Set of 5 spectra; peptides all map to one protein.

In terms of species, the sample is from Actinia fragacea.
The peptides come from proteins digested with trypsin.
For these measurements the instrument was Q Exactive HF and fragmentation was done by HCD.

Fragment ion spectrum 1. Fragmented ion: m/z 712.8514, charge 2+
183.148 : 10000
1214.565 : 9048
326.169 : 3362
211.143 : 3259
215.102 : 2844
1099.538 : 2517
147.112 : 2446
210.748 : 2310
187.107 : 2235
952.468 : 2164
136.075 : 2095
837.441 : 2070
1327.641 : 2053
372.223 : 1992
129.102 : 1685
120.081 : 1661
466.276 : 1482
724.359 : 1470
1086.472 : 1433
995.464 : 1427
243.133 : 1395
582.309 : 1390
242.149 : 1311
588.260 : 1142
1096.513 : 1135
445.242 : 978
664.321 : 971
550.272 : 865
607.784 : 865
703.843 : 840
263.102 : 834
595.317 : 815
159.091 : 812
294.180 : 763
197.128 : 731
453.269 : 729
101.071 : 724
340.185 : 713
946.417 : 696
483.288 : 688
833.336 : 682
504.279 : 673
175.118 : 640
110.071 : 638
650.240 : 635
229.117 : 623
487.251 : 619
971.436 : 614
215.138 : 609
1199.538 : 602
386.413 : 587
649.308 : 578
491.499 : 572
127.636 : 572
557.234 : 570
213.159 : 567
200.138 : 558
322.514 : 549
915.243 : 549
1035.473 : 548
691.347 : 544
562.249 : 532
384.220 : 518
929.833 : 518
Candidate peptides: {"PIDFDLEEYRK": "near certain, 99%"}
Matched peaks: 120.08: imm F | 129.10: y1-H2O | 136.08: imm Y | 147.11: y1 | 183.15: a2 | 211.14: b2 | 215.14: LE-CO internal | 229.12: ID internal | 243.13: LE internal | 263.10: DF internal | 326.17: b3 | 466.28: y3 | 550.27: y8++ | 588.26: b5 | 595.32: y4 | 607.78: y9++ | 664.32: y10++ | 703.84: parent-H2O++ | 724.36: y5 | 837.44: y6 | 952.47: y7 | 1099.54: y8 | 1214.57: y9 | 1327.64: y10

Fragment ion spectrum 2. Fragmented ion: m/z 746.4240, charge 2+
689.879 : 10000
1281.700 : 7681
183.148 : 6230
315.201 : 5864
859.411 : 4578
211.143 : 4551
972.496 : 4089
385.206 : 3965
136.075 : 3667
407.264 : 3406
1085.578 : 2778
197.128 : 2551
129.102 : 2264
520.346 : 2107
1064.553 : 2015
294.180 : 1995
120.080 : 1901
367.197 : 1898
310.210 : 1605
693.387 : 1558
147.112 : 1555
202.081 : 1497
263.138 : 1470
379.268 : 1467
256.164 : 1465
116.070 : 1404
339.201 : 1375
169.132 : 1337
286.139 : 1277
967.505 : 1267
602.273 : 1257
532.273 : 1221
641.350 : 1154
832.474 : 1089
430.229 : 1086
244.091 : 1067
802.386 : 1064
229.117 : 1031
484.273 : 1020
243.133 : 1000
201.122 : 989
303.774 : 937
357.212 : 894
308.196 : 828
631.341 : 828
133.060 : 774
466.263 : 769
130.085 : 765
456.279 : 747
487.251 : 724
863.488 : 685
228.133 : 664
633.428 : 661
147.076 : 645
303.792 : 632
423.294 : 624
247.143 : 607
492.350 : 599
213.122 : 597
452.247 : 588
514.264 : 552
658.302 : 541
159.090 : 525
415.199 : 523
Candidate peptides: {"LPPVILGSLGDDPAK": "near certain, 99%"}
Matched peaks: 129.10: y1-H2O | 130.09: y1-NH3 | 147.11: y1 | 169.13: PV-CO internal | 183.15: a2 | 197.13: PV internal | 201.12: y2-NH3 | 211.14: b2 | 286.14: LGD internal | 294.18: PPV internal | 308.20: b3 | 310.21: PVI internal | 315.20: y3 | 379.27: a4 | 407.26: b4 | 423.29: PVIL internal | 430.23: y4 | 492.35: a5 | 520.35: b5 | 602.27: y6 | 633.43: b6 | 641.35: y13++ | 689.88: y14++ | 802.39: y8 | 859.41: y9 | 972.50: y10 | 1085.58: y11 | 1281.70: y13

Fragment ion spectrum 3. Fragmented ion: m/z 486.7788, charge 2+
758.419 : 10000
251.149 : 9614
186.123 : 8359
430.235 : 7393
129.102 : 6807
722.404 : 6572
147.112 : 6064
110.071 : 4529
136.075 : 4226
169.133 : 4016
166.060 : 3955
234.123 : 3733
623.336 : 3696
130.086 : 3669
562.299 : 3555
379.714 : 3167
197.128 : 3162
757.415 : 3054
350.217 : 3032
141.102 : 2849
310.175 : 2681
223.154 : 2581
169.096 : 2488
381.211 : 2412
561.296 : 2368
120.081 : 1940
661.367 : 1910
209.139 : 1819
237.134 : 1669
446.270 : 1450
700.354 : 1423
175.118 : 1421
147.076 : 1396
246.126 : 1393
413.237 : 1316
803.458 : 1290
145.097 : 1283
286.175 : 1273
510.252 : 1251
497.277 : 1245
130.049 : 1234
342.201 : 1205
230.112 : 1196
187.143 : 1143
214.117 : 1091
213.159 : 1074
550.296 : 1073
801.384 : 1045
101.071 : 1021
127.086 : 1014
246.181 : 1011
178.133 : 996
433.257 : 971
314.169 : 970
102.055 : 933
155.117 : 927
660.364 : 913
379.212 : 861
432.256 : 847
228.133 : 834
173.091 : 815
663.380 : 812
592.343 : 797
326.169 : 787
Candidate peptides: {"LHVIEAYK": "near certain, 99%"}
Matched peaks: 102.06: imm E | 110.07: imm H | 129.10: y1-H2O | 130.09: y1-NH3 | 136.08: imm Y | 147.11: y1 | 223.15: a2 | 251.15: b2 | 310.18: y2 | 314.17: IEA internal | 342.20: VIE internal | 350.22: b3 | 381.21: y3 | 413.24: VIEA internal | 430.24: y7++ | 510.25: y4 | 592.34: b5 | 623.34: y5 | 663.38: b6 | 722.40: y6

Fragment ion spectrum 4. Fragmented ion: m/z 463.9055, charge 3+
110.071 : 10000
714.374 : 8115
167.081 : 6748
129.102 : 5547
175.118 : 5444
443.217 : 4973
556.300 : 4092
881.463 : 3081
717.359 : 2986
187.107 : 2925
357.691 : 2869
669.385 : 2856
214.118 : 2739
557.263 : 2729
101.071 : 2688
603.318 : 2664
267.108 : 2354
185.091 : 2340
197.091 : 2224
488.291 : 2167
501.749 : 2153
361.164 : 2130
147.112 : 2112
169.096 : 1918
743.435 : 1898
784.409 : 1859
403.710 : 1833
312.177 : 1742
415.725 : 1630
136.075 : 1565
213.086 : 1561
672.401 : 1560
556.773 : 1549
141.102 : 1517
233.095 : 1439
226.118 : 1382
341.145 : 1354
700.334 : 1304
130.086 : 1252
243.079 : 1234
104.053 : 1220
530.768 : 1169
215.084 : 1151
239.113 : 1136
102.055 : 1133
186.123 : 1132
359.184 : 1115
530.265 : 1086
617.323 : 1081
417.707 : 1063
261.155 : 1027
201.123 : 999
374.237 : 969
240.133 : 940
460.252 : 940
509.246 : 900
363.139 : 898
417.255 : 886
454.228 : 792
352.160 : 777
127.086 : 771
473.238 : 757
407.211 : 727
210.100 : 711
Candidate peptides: {"HENKPDLLMHR": "near certain, 99%"}
Matched peaks: 102.06: imm E | 104.05: imm M | 110.07: imm H | 175.12: y1 | 239.11: a2 | 267.11: b2 | 312.18: y2 | 352.16: b6-H2O++ | 361.16: b6++ | 363.14: b3-H2O | 417.71: b7++ | 443.22: y3 | 473.24: DLLM internal | 509.25: b4 | 530.77: b9-H2O++ | 556.30: y4 | 669.39: y5 | 784.41: y6 | 881.46: y7

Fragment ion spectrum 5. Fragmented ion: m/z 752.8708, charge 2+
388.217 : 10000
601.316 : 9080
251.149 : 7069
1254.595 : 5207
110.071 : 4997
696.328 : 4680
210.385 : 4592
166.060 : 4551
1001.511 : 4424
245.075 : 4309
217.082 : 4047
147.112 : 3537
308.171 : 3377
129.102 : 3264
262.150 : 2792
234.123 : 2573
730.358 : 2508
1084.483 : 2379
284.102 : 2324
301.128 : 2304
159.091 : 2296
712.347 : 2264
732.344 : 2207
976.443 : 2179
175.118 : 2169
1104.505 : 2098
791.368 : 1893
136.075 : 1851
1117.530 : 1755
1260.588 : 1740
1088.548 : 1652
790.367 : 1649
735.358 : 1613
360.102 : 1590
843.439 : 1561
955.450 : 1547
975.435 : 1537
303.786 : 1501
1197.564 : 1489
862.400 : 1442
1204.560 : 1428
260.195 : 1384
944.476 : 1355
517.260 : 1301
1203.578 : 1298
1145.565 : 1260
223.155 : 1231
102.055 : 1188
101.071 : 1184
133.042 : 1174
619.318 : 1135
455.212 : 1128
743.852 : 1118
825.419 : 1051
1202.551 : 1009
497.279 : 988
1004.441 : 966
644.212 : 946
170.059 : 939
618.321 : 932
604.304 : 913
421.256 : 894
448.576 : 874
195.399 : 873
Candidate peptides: {"IHGIEGAFYEPGSK": "near certain, 99%"}
Matched peaks: 102.06: imm E | 110.07: imm H | 129.10: y1-H2O | 136.08: imm Y | 147.11: y1 | 223.16: a2 | 251.15: b2 | 308.17: b3 | 388.22: y4 | 421.26: b4 | 517.26: y5 | 696.33: y13++ | 825.42: b8 | 955.45: y9 | 1084.48: y10 | 1117.53: b10 | 1197.56: y11 | 1254.60: y12

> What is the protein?
Cytosolic non-specific dipeptidase-like isoform X1 (LOC116307316, A0A6P8J1E9, Actinia tenebrosa).

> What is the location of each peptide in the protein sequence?
LPPVILGSLGDDPAK (79-93), LHVIEAYK (143-150), PIDFDLEEYRK (281-291), HENKPDLLMHR (300-310), IHGIEGAFYEPGSK (318-331).

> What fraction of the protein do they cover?
The peptides cover 59 of the 475 residues, i.e. 12%.